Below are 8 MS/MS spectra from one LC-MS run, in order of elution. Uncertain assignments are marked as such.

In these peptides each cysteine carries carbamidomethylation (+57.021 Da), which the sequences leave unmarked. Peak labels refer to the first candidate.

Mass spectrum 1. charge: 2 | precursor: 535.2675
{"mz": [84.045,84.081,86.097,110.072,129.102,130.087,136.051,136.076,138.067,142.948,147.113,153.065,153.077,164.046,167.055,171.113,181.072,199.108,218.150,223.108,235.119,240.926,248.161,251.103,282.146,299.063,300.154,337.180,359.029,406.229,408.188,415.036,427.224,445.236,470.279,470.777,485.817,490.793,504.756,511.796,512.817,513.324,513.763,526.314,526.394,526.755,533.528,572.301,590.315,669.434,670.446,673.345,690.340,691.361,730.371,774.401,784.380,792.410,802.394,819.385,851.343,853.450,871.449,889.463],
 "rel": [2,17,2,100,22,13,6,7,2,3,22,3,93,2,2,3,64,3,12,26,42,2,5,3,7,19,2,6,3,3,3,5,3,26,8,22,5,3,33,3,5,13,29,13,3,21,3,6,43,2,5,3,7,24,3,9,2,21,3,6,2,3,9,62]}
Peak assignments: 110.072 -> immonium H, 153.077 -> a1, 181.072 -> b1, 889.463 -> y9, 590.315 -> y6, 445.236 -> y9++, 691.361 -> y7, 147.113 -> y1, 129.102 -> y1-H2O, 526.755 -> prec-NH3++, 792.410 -> y8, 84.081 -> immonium K-NH3, 130.087 -> y1-NH3, 218.150 -> y2, 774.401 -> y8-H2O, 871.449 -> y9-H2O, 282.146 -> internal PTT-H2O, 572.301 -> y6-H2O, 337.180 -> y7-H2O++, 199.108 -> internal PT, 673.345 -> y7-H2O, 171.113 -> internal PT-CO, 406.229 -> y4, 300.154 -> internal PTT
Likeliest peptide: [Carbamyl]-HPTTPSSTAK (very strong, 99%)

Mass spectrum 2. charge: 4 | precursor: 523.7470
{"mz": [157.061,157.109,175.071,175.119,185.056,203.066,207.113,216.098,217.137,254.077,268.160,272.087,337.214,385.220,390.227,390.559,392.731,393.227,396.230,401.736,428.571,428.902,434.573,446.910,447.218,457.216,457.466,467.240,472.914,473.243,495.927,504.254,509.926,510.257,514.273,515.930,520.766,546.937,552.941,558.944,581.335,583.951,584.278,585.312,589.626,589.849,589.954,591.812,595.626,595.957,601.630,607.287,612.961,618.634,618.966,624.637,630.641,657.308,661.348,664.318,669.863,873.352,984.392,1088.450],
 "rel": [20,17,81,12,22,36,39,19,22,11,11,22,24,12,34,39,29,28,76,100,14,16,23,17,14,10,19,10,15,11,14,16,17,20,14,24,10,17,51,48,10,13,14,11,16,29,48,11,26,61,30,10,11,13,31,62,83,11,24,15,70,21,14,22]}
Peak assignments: 401.736 -> y6++, 630.641 -> y15+++, 175.071 -> a2, 396.230 -> y9+++, 558.944 -> y13+++, 203.066 -> b2, 601.630 -> y14+++, 392.731 -> y6-H2O++, 393.227 -> y6-NH3++, 337.214 -> y5++, 515.930 -> y12+++, 434.573 -> y10+++, 272.087 -> b3-H2O, 185.056 -> b2-H2O, 157.109 -> y1-H2O, 472.914 -> y11+++, 385.220 -> internal DIR, 175.119 -> y1, 268.160 -> y6+++
Likeliest peptide: DSSQEEDDIRDERRVSR (very strong, 99%)

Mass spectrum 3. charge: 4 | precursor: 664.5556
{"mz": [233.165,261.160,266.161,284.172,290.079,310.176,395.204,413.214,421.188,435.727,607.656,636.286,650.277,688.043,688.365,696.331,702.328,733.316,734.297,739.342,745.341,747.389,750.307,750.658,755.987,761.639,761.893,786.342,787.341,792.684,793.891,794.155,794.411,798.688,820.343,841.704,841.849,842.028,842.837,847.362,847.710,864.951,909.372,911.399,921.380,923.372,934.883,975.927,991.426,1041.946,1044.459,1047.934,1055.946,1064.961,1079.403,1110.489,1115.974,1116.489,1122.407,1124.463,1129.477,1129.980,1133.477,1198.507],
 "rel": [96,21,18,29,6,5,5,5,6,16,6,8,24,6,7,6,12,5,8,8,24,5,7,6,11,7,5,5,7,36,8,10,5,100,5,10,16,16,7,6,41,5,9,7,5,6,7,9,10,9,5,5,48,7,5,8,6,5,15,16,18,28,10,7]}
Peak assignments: 798.688 -> y18+++, 233.165 -> a2, 1055.946 -> b16-H2O++, 847.710 -> y19+++, 284.172 -> y2, 745.341 -> y17+++, 261.160 -> b2, 266.161 -> y2-H2O, 702.328 -> y16+++, 1064.961 -> b16++, 290.079 -> internal CE, 421.188 -> b3, 413.214 -> y3, 395.204 -> y3-H2O
Likeliest peptide: LFCETCDRLTCRDCQLLEHK picked at isotope +1 (strong, 90%)

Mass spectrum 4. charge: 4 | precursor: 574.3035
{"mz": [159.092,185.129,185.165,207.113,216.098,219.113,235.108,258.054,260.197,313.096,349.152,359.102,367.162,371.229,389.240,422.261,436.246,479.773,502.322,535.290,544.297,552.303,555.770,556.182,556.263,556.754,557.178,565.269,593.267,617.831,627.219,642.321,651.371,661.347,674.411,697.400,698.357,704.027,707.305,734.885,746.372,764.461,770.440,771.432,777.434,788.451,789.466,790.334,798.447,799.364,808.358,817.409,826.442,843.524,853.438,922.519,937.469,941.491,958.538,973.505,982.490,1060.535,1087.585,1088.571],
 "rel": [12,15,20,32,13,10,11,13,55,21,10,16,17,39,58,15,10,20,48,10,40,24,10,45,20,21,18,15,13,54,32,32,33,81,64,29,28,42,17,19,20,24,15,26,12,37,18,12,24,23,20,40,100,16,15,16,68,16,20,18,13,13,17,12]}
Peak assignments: 826.442 -> b7, 661.347 -> y12++, 617.831 -> y11++, 704.027 -> y18+++, 544.297 -> y10++, 697.400 -> b6, 798.447 -> a7, 958.538 -> y9, 479.773 -> y9++, 734.885 -> y13++, 973.505 -> b8, 1087.585 -> y10, 843.524 -> y8, 422.261 -> y8++, 185.129 -> b2, 1060.535 -> b9, 535.290 -> y10-H2O++
Likeliest peptide: AIIRENEFSFEDNAIRGGKK (strong, 90%)

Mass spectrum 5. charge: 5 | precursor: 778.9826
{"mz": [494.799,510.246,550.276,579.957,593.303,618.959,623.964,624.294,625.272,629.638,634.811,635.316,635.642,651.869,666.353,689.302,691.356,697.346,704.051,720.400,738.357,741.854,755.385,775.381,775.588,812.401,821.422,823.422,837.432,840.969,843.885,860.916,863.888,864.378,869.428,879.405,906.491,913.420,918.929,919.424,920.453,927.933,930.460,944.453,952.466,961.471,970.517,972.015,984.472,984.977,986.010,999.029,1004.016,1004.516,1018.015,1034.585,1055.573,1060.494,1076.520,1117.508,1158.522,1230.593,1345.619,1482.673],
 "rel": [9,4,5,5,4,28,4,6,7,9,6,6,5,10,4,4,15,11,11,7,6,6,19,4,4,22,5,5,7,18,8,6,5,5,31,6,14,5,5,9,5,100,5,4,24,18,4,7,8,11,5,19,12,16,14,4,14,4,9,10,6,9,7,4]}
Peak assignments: 927.933 -> y16++, 869.428 -> b8, 618.959 -> y16+++, 812.401 -> b7, 697.346 -> y5, 984.977 -> y17++ iso1, 1117.508 -> y9, 1076.520 -> y19++, 1230.593 -> y10, 919.424 -> y16-NH3++, 984.472 -> y17++, 843.885 -> y14++, 625.272 -> internal PAGFHD, 1345.619 -> y11, 879.405 -> y15++, 913.420 -> y7, 918.929 -> y16-H2O++, 550.276 -> y4, 775.588 -> prec-H2O^5 iso1, 775.381 -> prec-H2O^5, 1060.494 -> y8, 510.246 -> internal PAGFH, 593.303 -> b5-NH3, 1482.673 -> y12
Likeliest peptide: QLPRDAMGRPFIQNN[Deamidated]PSIPAGFHDLGFTDFSCRK (very weak, 25%); or QLPRDAMGRPFIQN[Deamidated]NPSIPAGFHDLGFTDFSCRK (very weak, 25%); or QLPRDAMGRPFIQ[Deamidated]NNPSIPAGFHDLGFTDFSCRK (very weak, 20%); or Q[Deamidated]LPRDAMGRPFIQNNPSIPAGFHDLGFTDFSCRK (very weak, 15%)
Same sequence; the site is what is uncertain.

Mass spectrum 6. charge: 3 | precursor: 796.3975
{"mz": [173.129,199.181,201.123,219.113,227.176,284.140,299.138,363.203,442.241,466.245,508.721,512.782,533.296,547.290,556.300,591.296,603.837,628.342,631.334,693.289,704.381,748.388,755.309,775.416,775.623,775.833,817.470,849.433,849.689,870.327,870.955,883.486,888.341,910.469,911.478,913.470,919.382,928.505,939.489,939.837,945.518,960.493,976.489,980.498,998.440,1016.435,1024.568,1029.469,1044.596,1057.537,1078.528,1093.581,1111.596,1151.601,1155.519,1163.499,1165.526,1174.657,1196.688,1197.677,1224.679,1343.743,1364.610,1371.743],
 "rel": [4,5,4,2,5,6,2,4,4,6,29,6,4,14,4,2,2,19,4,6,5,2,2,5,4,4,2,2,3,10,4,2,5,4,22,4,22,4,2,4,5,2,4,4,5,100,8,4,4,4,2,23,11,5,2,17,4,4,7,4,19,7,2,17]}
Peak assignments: 1016.435 -> y9, 508.721 -> y9++, 1093.581 -> b10-H2O, 919.382 -> y8, 911.478 -> b8, 1224.679 -> b11, 628.342 -> b6, 1371.743 -> b12, 1163.499 -> y10, 547.290 -> b10-H2O++, 1111.596 -> b10, 1024.568 -> b9, 1343.743 -> a12, 1196.688 -> a11, 284.140 -> internal PW, 512.782 -> b9++, 693.289 -> y6, 998.440 -> y9-H2O, 201.123 -> internal LS, 556.300 -> b10++, 363.203 -> b7++, 173.129 -> internal LS-CO, 883.486 -> a8, 603.837 -> b11-H2O++
Likeliest peptide: ERALSAPWLSLFPPEGNMEDK (strong, 90%)

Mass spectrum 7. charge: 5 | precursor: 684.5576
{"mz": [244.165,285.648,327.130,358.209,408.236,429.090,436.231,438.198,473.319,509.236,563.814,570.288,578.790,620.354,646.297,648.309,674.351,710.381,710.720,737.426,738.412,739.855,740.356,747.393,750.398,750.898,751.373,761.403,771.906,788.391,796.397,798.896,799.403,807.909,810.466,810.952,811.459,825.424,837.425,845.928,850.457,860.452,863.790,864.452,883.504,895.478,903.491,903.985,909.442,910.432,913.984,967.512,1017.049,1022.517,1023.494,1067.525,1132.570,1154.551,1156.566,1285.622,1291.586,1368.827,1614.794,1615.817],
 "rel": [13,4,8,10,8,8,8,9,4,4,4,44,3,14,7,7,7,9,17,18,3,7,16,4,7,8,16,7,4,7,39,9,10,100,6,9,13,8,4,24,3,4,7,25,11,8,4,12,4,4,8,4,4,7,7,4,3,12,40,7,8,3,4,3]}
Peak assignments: 807.909 -> b13++, 570.288 -> y5, 1156.566 -> y10, 796.397 -> y14++, 864.452 -> b14++, 845.928 -> y15++, 740.356 -> y13++ iso1, 620.354 -> b10++, 244.165 -> y2, 1154.551 -> y20-H2O++, 358.209 -> y3, 799.403 -> b13-NH3++, 798.896 -> b13-H2O++, 750.898 -> b12++ iso1, 327.130 -> internal NPD, 825.424 -> b21+++, 436.231 -> internal LANH, 913.984 -> b15++, 750.398 -> b12++, 739.855 -> y13++, 285.648 -> y5++, 837.425 -> y15-NH3++, 578.790 -> y10++
Likeliest peptide: IPLHTVRQFFMEDIVLANHPDIFNPDNPK picked at isotope +1 (strong, 90%)

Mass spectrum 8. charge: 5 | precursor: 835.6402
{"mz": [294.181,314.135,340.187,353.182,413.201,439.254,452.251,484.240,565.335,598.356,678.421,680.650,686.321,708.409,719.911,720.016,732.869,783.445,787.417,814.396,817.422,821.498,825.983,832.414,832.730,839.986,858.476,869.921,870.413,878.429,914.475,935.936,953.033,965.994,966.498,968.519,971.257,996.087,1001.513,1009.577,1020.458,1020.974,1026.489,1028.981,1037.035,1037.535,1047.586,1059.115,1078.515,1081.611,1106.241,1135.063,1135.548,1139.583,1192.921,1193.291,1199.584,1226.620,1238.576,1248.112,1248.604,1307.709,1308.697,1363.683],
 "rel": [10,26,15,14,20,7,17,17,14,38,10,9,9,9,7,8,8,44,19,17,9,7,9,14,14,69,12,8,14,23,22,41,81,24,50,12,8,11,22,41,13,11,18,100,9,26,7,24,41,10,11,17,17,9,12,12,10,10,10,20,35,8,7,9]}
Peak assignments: 1028.981 -> y16++, 953.033 -> b17++, 839.986 -> b15++, 783.445 -> b14++, 1009.577 -> b18++, 935.936 -> y15++, 1078.515 -> y17++, 598.356 -> b6, 1248.604 -> y20++ iso1, 1059.115 -> b19++, 878.429 -> y14++, 1248.112 -> y20++, 1026.489 -> y8, 1135.063 -> y18++, 814.396 -> y13++, 340.187 -> internal LPE, 832.414 -> y20+++, 1020.458 -> y16-NH3++, 858.476 -> b8, 1199.584 -> y19++, 294.181 -> y2, 1226.620 -> y10, 686.321 -> y16+++, 1363.683 -> y11, 1139.583 -> y9, 869.921 -> y14-NH3++, 732.869 -> y12++, 439.254 -> internal PEIV
Likeliest peptide: KADIGLPYPQRVVQLPEIVWDQYTHSLGNFEREFK picked at isotope +1 (strong, 90%)

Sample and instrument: Source organism: Homo sapiens. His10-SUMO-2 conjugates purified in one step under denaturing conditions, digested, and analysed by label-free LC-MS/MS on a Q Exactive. Conditions of this sample: strain: U2OS; treatment: hydroxyurea; time: 24 h; extract: His10-SUMO-2 conjugate purification (denaturing). Proteolysis was carried out with trypsin. Note that fragmentation was by HCD.